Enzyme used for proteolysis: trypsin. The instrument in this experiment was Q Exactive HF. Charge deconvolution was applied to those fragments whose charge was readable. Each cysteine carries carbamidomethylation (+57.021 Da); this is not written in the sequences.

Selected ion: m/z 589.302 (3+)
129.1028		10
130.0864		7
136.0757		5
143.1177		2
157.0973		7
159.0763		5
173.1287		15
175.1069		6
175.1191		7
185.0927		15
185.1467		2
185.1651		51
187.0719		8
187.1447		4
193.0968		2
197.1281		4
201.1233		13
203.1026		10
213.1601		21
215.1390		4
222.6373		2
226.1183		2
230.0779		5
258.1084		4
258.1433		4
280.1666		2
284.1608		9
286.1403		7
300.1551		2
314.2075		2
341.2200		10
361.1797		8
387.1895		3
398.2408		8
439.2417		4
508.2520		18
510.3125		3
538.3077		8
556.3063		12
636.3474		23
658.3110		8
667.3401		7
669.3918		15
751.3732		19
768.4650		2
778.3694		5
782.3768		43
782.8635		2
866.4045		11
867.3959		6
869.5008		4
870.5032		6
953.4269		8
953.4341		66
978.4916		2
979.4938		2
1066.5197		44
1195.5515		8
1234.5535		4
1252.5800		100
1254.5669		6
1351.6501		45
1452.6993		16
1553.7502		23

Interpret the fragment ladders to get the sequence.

The precursor at m/z 589.302, charge 3+, has a neutral mass of 1764.884 Da.

y ions read from the C-terminal end; the starting point is water plus a proton (19.018):
y1 175.1191: +156.1013 = R
y 361.1797: +186.0606 = possibly W, or A + D, or E + G (order not shown)
y 508.2520: +147.0723 = F
y 636.3474: +128.0954 = K
y 751.3732: +115.0258 = D
y 866.4045: +115.0313 = D
y 953.4341: +87.0296 = S
y 1066.5197: +113.0856 = L/I
y 1195.5515: +129.0318 = E
y 1252.5800: +57.0285 = G
y 1351.6501: +99.0701 = V
y 1452.6993: +101.0492 = T
y 1553.7502: +101.0509 = T
Gap between the last y ion and the whole peptide (MH+): 212.14 = possibly L/I + V (order not shown)

b ladder (N-terminus first), start = proton (1.007):
b2 213.1601: +212.1528 = possibly L/I + V (order not shown)
b3 314.2075: +101.0474 = T

Together the steps give [gap 212.1528]TTVGELSDDKF[gap 186.0606]R, with each open stretch written as its mass. L = Leu or Ile.

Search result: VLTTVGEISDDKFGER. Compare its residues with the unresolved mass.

212.1528: VL, 212.152 by calculation
186.0606: GE, 186.064 by calculation
The peptide's calculated mass is 1764.889 Da.

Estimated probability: 99%
Fragment assignments:
- 129.1028: int VG-CO
- 157.0973: int VG
- 159.0763: int GE-CO
- 173.1287: int TV-CO
- 175.1069: int TT-CO
- 175.1191: y1
- 185.0927: int TT-H2O
- 185.1651: a2
- 187.0719: int GE
- 187.1447: int LT-CO
- 197.1281: int LT-H2O
- 201.1233: int TV
- 203.1026: int TT
- 213.1601: b2
- 215.1390: int LT
- 258.1433: int TVG
- 286.1403: int VGE
- 300.1551: int GEI
- 314.2075: b3
- 361.1797: y3
- 387.1895: int TVGE
- 508.2520: y4
- 636.3474: y5
- 751.3732: y6
- 866.4045: y7
- 953.4341: y8
- 1066.5197: y9
- 1195.5515: y10
- 1252.5800: y11
- 1351.6501: y12
- 1452.6993: y13
- 1553.7502: y14